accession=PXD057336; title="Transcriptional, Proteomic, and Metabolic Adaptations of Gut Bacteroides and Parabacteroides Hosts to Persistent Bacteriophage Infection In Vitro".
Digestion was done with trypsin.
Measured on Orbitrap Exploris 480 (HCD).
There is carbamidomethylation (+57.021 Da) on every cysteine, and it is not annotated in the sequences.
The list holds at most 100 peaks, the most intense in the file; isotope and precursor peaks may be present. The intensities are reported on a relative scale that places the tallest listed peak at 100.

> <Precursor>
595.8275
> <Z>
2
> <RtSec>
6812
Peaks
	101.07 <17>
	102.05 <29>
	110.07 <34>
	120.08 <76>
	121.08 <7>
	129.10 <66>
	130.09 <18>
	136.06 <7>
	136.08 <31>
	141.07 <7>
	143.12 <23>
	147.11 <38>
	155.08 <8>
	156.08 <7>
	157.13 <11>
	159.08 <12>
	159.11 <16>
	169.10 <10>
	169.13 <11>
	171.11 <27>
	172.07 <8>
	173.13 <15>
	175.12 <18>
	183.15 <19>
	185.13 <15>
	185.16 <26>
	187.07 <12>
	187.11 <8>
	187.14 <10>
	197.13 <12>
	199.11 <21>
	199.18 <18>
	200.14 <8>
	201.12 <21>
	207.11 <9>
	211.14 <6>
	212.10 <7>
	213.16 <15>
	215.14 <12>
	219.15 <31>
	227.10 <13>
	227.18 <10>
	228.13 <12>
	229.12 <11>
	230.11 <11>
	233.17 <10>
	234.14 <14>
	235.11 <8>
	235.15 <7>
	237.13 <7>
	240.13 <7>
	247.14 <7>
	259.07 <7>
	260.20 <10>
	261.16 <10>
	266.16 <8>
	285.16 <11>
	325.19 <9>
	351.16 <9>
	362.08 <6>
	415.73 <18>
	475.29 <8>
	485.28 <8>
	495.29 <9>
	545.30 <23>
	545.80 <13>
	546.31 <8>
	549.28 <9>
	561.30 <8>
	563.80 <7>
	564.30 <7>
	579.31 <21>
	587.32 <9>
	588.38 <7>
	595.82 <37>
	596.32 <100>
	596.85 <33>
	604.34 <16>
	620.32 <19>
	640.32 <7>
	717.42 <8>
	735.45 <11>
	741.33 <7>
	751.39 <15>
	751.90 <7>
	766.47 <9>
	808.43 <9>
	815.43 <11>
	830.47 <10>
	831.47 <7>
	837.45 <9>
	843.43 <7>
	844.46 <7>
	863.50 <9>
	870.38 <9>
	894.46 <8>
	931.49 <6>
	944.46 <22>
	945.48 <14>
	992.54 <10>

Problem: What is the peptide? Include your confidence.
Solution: TPEQFLAAVSK
Confidence in the match: very strong

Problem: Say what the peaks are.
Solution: 120.08 is immonium F, 129.10 is y1-H2O, 147.11 is y1, 102.05 is immonium E, 171.11 is a2, 545.30 is y10^2, 199.11 is b2, 130.09 is y1-NH3, 101.07 is immonium Q, 234.14 is y2, 545.80 is y10^2 isotope, 735.45 is y7, 992.54 is y9, 587.32 is parent-NH3^2, 863.50 is y8, 717.42 is y7-H2O, 475.29 is y5, 121.08 is immonium F isotope

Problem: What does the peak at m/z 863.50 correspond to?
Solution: The ion at m/z 863.50 is y8, corresponding to the last 8 residues (QFLAAVSK), charge 1+.

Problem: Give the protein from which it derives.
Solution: DUF1015 domain-containing protein (DWZ95_13950, A0A415N738, Bacteroides intestinalis), residues 267 to 277; it is shared, with other genes numbering 2.

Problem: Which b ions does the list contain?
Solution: b2.

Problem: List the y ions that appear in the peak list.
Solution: y1, y2, y5, y7, y8, y9 and y10.